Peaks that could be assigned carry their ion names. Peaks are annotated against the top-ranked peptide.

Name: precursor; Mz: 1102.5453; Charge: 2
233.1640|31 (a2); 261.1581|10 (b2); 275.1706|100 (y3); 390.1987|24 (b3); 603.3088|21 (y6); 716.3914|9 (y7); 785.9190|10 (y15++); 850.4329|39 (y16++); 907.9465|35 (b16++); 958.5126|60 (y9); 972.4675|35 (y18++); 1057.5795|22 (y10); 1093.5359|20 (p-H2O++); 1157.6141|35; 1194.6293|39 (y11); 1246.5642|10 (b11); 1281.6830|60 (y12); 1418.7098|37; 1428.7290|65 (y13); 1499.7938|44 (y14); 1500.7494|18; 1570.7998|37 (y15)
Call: LFEN(+0.98)EAAFSHVLELNVDGAK
Probability correct: 0.50
Not ruled out: LFEN(+0.98)EAAFSHVIELNVDGAK (prob. 0.50)

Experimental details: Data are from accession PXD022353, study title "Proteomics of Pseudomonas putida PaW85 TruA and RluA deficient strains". The material is from Pseudomonas putida KT2440. The protein sample was treated with trypsin for digestion. Measured on LTQ Orbitrap XL.